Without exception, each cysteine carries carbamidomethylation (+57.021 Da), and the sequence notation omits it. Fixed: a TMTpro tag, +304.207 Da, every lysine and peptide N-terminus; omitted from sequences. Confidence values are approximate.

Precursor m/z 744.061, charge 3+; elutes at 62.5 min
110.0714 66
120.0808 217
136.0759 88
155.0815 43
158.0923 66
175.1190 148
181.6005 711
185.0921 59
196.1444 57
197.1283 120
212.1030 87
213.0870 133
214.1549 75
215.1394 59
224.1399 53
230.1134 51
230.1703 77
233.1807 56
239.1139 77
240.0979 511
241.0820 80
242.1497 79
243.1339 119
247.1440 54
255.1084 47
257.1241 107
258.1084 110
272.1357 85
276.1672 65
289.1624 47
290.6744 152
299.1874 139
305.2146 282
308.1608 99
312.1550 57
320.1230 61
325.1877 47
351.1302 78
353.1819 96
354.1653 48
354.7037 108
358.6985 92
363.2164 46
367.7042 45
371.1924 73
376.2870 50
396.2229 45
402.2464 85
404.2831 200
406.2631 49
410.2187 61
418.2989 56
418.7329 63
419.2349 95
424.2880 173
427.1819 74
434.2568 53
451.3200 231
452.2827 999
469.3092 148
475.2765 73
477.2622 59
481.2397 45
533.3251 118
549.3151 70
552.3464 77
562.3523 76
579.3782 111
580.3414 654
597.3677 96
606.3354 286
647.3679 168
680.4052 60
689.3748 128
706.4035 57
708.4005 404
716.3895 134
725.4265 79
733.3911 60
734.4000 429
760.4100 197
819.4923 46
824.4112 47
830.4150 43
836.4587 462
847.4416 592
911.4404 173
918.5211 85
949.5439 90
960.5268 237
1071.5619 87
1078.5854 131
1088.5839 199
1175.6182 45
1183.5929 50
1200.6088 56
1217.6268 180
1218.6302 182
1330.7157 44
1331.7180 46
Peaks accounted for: 452.2827 [b1+], 580.3414 [b2+], 847.4416 [y8-CH4SO+], 836.4587 [b4+], 708.4005 [b3+], 606.3354 [y5+], 305.2146 [cleaved tag], 960.5268 [y9-CH4SO+], 120.0808 [immonium F], 1088.5839 [y10-CH4SO+], 760.4100 [y7-CH4SO+], 1218.6302 [y11-CH4SO+ 13C], 1217.6268 [y11-CH4SO+], 424.2880 [a1+], 911.4404 [y8+], 175.1190 [y1+], 1078.5854 [b6+], 689.3748 [y6-CH4SO+], 353.1819 [internal-QLE-H2O], 949.5439 [b5+], 272.1357 [y2-NH3+], 402.2464 [y3+], 552.3464 [a2+], 371.1924 [internal-QLE], 549.3151 [y4+], 158.0923 [y1-NH3+], 680.4052 [a3+], 824.4112 [y7+], 289.1624 [y2+], 1331.7180 [y12-CH4SO+ 13C], 1330.7157 [y12-CH4SO+]
Best hit: FQQQLEQLSAM(ox)GFLNR 99%
Explained intensity: 48% | Bonds covered: 13 of 15 | Observed mass: 2229.161 Da

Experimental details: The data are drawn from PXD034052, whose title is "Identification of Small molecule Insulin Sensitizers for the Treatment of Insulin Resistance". In terms of species, the sample is from Mus musculus. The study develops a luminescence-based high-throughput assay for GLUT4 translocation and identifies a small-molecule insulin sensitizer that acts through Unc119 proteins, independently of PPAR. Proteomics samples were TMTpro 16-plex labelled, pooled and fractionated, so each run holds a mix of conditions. Sample conditions: multiplex: pooled TMTpro-16plex channels of mixed experimental conditions. The protease here was trypsin. Tandem mass spectra were obtained on Orbitrap Eclipse by means of HCD fragmentation.